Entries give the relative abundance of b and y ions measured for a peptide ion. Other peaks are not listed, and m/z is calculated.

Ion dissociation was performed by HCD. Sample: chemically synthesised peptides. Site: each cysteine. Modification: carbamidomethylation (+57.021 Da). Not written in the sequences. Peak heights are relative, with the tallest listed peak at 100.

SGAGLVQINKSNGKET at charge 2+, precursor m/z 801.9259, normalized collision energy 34
120.07	4	y1+
145.06	21	b2+
216.10	25	b3+
249.11	2	y2+
273.12	100	b4+
377.20	11	y3+
386.20	100	b5+
434.22	11	y4+
485.27	34	b6+
548.27	7	y5+
559.79	4	y10++
609.33	8	y11++
613.33	14	b7+
635.30	22	y6+
665.87	2	y12++
694.38	4	y13++
726.41	10	b8+
729.90	2	y14++
742.40	32	b15++
763.39	24	y7+
877.44	43	y8+
990.52	35	y9+
1055.58	5	b11+
1118.58	34	y10+
1169.63	4	b12+
1217.65	40	y11+
1226.65	4	b13+
1330.73	5	y12+

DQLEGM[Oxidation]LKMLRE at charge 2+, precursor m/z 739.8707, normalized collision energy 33
148.06	37	y1+
244.09	100	b2+
304.16	14	y2+
357.18	18	b3+
417.25	10	y3+
497.26	10	y8++
548.29	28	y4+
561.79	8	y9++
618.33	15	y10++
676.38	21	y5+
789.47	15	y6+
993.52	17	y8+
1122.56	14	y9+
1235.65	4	y10+

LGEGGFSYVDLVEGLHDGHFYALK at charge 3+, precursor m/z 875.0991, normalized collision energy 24
147.11	6	y1+
171.11	34	b2+
260.20	4	y2+
300.16	29	b3+
331.23	5	y3+
357.18	11	b4+
414.20	8	b5+
494.30	4	y4+
544.27	7	y9++
561.27	15	b6+
600.81	2	y10++
629.32	11	y11++
641.37	3	y5+
648.30	5	b7+
693.84	6	y12++
743.38	7	y13++
778.42	1	y6+
799.92	14	y14++
811.36	3	b8+
835.45	7	y7+
837.41	12	b16++
857.43	34	y15++
894.93	2	b17++
906.97	45	y16++
910.43	3	b9+
950.47	6	y8+
988.50	48	y17++
991.97	1	b19++
1025.46	4	b10+
1032.02	100	y18++
1065.50	2	b20++
1087.53	9	y9+
1105.55	29	y19++
1134.06	32	y20++
1138.54	2	b11+
1147.03	2	b21++
1162.57	65	y21++
1182.55	3	b22++
1200.62	1	y10+
1227.09	14	y22++
1237.61	2	b12+
1239.09	2	b23++
1255.60	28	y23++
1257.64	6	y11+
1366.65	1	b13+
1386.68	5	y12+
1423.67	1	b14+
1485.75	3	y13+
1598.83	1	y14+
1713.86	1	y15+